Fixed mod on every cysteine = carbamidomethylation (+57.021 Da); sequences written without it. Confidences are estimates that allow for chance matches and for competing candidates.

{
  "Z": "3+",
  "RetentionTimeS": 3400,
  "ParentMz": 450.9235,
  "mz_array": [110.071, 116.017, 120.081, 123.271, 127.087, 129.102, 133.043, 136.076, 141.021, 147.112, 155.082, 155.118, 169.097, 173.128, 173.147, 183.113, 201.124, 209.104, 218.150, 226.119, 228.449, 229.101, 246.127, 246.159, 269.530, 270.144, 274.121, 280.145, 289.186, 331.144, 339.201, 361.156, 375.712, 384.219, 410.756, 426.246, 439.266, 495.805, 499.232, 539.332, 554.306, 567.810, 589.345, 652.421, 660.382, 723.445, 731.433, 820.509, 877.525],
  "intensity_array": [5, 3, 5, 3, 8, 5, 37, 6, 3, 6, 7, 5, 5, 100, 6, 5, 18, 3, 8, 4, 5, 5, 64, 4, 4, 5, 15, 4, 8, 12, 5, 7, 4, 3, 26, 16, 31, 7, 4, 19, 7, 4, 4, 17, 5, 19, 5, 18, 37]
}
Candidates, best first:
- SLCLGPALIHAAK, confident
Modified residues: only the fixed ones
Chemical formula: C60H103N17O16S
Theoretical neutral mass: 1349.7489 Da
Error: -0.2 ppm
Explained intensity: 85%
Cleavages seen: 11 of 12
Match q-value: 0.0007
Protein: Succinate dehydrogenase cytochrome b560 subunit, mitochondrial (Sdhc, F7FI92)
Residues: 105-117
Observed mass: 1349.749 Da
Assignments: 110.07 -> imm(H), 127.09 -> internal GP-CO, 129.10 -> y(1)-H2O, 133.04 -> imm(C(cam)), 147.11 -> y(1), 155.08 -> internal GP, 169.10 -> internal PA, 173.13 -> a(2), 183.11 -> b(2)-H2O, 201.12 -> b(2), 209.10 -> internal HA, 218.15 -> y(2), 226.12 -> internal GPA, 246.13 -> internal LC-CO, 274.12 -> internal LC, 289.19 -> y(3), 331.14 -> internal CLG, 339.20 -> internal LGPA, 361.16 -> b(3), 384.22 -> y(11) 3+, 410.76 -> y(8) 2+, 426.25 -> y(4), 439.27 -> y(9) 2+, 495.81 -> y(10) 2+, 539.33 -> y(5), 652.42 -> y(6), 723.45 -> y(7), 820.51 -> y(8), 877.53 -> y(9)

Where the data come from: Taxonomy: Rattus norvegicus. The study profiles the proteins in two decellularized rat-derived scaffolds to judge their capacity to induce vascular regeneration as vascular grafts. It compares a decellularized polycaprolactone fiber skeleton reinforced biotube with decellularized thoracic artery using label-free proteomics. Experimental condition: material: decellularized polycaprolactone fiber reinforced biotube. For digestion, trypsin was used. Instrument: Orbitrap Fusion, HCD.